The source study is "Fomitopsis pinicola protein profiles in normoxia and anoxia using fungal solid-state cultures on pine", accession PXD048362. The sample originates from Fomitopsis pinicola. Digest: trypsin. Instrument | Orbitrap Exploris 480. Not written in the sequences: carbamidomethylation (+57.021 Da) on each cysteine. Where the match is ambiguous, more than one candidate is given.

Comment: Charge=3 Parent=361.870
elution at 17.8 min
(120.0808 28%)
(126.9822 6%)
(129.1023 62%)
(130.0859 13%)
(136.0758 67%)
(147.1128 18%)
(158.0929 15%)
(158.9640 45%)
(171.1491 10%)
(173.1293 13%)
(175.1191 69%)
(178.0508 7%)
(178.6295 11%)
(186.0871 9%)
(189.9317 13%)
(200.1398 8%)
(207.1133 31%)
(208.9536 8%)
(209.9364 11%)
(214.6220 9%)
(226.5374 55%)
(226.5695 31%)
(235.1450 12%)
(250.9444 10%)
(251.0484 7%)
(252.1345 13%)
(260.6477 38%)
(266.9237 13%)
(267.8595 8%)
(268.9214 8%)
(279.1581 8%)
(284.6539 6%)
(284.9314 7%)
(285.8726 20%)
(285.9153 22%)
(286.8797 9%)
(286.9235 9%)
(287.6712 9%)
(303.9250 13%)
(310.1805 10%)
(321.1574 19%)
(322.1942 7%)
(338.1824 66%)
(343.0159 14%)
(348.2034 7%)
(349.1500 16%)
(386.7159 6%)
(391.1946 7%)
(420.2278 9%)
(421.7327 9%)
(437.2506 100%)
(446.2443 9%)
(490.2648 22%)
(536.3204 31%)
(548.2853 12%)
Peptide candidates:
1. AKQGYVVYR [98%]
Explained intensity: 38%; Backbone bonds with an ion: 5 of 8; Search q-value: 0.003; Order not shown by the fragments: A1-K2, Q3-Y5
Fragment annotation: Imm-Y 136.0758, y1-NH3 158.0929, y1 175.1191, b2 200.1398, y2-NH3 321.1574, y2 338.1824, QGY internal 349.1500, y3-NH3 420.2278, y3 437.2506, b8-H2O++ 446.2443, y4 536.3204, b5 548.2853